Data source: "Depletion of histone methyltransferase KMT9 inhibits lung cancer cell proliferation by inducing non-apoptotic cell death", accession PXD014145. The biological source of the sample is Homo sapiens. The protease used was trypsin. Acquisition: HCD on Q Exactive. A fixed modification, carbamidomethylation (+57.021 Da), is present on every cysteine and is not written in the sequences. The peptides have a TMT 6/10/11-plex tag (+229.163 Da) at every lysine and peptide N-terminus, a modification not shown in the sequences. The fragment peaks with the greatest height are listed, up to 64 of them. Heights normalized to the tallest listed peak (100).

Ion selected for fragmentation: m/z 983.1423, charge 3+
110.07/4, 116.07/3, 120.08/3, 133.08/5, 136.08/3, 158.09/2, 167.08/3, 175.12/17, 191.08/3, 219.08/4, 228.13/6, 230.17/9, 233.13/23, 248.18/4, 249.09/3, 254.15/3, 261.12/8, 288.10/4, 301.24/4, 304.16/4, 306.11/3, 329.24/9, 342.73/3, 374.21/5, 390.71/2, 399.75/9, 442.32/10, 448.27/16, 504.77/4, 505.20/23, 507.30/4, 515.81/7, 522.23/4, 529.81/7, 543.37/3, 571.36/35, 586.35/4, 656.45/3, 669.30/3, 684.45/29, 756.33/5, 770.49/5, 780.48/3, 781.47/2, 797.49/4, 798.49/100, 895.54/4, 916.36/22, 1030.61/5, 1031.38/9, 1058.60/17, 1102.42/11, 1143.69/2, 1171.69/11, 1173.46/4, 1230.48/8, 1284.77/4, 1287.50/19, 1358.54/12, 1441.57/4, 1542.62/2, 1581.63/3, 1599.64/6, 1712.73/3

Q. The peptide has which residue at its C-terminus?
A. Arginine [R].

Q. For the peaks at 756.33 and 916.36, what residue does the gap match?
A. They sit 160.03 apart, and that matches cysteine (C) with carbamidomethylation (residue mass 160.03).

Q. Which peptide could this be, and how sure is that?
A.
* VIEINPYLLGTM(+15.99)AGGAADCSFW(+31.99)ER - 90%

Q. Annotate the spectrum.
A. 175.12 is y1; 304.16 is y2; 522.23 is y3; 669.30 is y4; 756.33 is y5; 916.36 is y6; 1031.38 is y7; 1102.42 is y8; 1173.46 is y9; 1230.48 is y10; 1287.50 is y11; 1358.54 is y12; 329.24 is b1; 442.32 is b2; 571.36 is b3; 684.45 is b4; 798.49 is b5; 895.54 is b6; 1058.60 is b7; 1171.69 is b8; 1284.77 is b9; 158.09 is y1-NH3; 505.20 is y3-NH3; 1441.57 is y13-CH4SO; 1542.62 is y14-CH4SO; 1599.64 is y15-CH4SO; 1712.73 is y16-CH4SO; 780.48 is b5-H2O; 781.47 is b5-NH3; 301.24 is a1; 543.37 is a3; 656.45 is a4; 770.49 is a5; 1030.61 is a7; 1143.69 is a8; 191.08 is int(M(+15.99)A-CO); 219.08 is int(M(+15.99)A); 228.13 is int(IN); 233.13 is int(PY-CO); 249.09 is int(TM(+15.99)); 261.12 is int(PY); 288.10 is int(GTM(+15.99)-H2O); 306.11 is int(GTM(+15.99)); 374.21 is int(PYL); 120.08 is F immonium; 136.08 is Y immonium; 230.17 is cleaved tag

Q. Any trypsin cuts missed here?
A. None.

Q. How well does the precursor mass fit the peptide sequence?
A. Theoretical m/z = 983.1438, thus error = -1.5 ppm.

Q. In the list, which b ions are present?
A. b1, b2, b3, b4, b5, b6, b7, b8 and b9.